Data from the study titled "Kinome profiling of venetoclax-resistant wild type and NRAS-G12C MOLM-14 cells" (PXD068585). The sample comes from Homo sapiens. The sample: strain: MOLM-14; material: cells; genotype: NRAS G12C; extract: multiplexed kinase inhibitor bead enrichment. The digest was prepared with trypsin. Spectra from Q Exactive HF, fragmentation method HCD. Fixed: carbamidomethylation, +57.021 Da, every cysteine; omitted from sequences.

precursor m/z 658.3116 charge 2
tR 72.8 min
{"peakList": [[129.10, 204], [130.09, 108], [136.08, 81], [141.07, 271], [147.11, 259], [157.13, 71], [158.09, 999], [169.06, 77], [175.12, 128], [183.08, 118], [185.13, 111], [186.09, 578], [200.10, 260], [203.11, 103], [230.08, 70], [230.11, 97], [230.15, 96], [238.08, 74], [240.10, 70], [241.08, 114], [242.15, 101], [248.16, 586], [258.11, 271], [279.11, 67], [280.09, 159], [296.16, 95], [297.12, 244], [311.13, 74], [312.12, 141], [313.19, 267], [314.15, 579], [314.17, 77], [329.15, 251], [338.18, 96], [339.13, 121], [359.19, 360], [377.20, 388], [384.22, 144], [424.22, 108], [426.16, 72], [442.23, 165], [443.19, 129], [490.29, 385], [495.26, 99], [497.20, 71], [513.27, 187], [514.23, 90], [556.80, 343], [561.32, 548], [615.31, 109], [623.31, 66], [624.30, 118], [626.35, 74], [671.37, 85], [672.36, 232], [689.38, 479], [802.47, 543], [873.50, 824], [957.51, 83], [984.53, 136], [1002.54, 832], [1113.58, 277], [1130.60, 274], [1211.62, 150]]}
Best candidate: DNEQTIGFYTK
P(correct): 0.90
Competing matches: nothing close
PTMs: none
Calculated monoisotopic mass: 1314.6092 Da
Precursor mass error: -0.4 ppm
Taxon: Homo sapiens
Order not fixed by the main ion series: D1-N2, Q4-I6, G7-Y9
Peak identities: 129.10 = y1-H2O, 130.09 = y1-NH3, 136.08 = Y immonium, 147.11 = y1, 230.08 = b2, 230.15 = y2-H2O, 248.16 = y2, 615.31 = y5, 957.51 = y8
Apparently also in the isolation window: NAQEALQAIETK/2 at m/z 658.35, with 186.09 = b2, 314.15 = b3, 377.20 = y3, 443.19 = b4, 490.29 = y4, 514.23 = b5, 561.32 = y5, 689.38 = y6, 802.47 = y7, 873.50 = y8, 1002.54 = y9, 1130.60 = y10